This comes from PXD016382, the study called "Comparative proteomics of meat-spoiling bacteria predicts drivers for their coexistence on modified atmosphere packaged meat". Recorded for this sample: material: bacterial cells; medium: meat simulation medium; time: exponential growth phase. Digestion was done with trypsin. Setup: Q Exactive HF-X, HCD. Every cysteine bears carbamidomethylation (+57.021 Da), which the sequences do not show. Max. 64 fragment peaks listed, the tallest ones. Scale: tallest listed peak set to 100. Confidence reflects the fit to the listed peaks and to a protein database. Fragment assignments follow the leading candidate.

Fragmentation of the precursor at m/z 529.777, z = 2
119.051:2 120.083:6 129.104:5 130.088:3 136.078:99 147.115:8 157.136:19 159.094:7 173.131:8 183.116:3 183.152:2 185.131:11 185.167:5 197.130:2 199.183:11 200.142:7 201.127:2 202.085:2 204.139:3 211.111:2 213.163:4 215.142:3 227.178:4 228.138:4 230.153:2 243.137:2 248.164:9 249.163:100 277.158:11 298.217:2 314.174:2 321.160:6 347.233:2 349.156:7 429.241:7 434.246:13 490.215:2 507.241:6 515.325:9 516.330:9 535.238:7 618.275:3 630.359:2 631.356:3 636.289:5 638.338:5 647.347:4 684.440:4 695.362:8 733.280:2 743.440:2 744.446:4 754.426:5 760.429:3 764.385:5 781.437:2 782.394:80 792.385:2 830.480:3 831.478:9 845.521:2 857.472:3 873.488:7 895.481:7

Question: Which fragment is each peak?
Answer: [(249.16, "a2"), (136.08, "Y immonium"), (782.39, "y7"), (434.25, "y3"), (277.16, "b2"), (248.16, "y2"), (147.12, "y1"), (695.36, "y6"), (173.13, "IS-CO internal"), (349.16, "SGGF internal"), (159.09, "W immonium"), (895.48, "y8"), (120.08, "F immonium"), (129.10, "y1-H2O"), (764.39, "y7-H2O"), (638.34, "y5"), (130.09, "y1-NH3"), (183.12, "IS-H2O internal"), (202.09, "SGG internal"), (201.13, "IS internal"), (230.15, "y2-H2O")]

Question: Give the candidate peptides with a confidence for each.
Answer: YISGGFWTK (near certain)
Probable co-eluting peptide: ALEIDPASIK (2+, m/z 528.81): b2 185.13, b3 314.17, y3 347.23, y5 515.33, y7 743.44